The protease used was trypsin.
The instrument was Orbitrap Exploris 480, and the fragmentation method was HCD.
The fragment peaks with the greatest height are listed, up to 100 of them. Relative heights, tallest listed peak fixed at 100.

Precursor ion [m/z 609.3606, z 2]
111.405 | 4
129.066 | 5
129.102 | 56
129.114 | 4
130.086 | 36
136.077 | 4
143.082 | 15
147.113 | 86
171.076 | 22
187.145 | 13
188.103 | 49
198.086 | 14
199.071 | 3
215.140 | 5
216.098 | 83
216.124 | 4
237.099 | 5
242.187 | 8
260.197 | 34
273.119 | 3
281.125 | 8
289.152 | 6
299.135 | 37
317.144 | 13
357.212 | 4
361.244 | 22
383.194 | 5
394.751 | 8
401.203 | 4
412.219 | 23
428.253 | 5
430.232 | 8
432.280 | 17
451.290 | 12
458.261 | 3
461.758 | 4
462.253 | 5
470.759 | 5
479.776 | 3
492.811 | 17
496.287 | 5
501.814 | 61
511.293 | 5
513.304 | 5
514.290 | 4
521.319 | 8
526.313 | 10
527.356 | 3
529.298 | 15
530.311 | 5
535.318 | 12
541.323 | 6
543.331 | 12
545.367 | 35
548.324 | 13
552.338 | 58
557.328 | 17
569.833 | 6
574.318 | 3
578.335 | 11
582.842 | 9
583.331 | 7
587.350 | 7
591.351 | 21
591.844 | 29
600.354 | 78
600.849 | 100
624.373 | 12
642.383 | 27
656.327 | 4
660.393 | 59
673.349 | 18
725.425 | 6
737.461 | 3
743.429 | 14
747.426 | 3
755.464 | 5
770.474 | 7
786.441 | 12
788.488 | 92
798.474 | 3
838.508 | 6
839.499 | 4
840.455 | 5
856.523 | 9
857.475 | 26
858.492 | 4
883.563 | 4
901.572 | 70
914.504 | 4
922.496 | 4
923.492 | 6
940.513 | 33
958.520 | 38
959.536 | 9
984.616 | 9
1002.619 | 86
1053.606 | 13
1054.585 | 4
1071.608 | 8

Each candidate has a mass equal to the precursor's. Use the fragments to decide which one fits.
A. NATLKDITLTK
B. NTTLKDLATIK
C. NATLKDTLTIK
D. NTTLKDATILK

B, i.e. NTTLKDLATIK. Compare the matched b and y ions: 5 for A, 21 for B, 7 for C and 17 for D.

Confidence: confident, 99%
Peak identities: 129.102 -> y1-H2O+; 130.086 -> y1-NH3+; 147.113 -> y1+; 187.145 -> internal-TL-CO; 188.103 -> a2+; 198.086 -> b2-H2O+; 199.071 -> b2-NH3+; 215.140 -> internal-TL; 216.098 -> b2+; 242.187 -> y2-H2O+; 260.197 -> y2+; 289.152 -> a3+; 299.135 -> b3-H2O+; 317.144 -> b3+; 357.212 -> internal-LKD; 361.244 -> y3+; 394.751 -> y7++; 401.203 -> internal-DLAT; 412.219 -> b4-H2O+; 428.253 -> internal-KDLA; 430.232 -> b4+; 432.280 -> y4+; 451.290 -> y8++; 458.261 -> internal-TLKD; 470.759 -> b9-H2O++; 492.811 -> y9-H2O++; 501.814 -> y9++; 527.356 -> y5-H2O+; 543.331 -> y10-H2O++; 545.367 -> y5+; 552.338 -> y10++; 600.354 -> precursor-H2O++; 600.849 -> precursor-NH3++; 642.383 -> y6-H2O+; 656.327 -> b6-NH3+; 660.393 -> y6+; 673.349 -> b6+; 770.474 -> y7-H2O+; 786.441 -> b7+; 788.488 -> y7+; 857.475 -> b8+; 883.563 -> y8-H2O+; 901.572 -> y8+; 940.513 -> b9-H2O+; 958.520 -> b9+; 984.616 -> y9-H2O+; 1002.619 -> y9+; 1054.585 -> b10-NH3+; 1071.608 -> b10+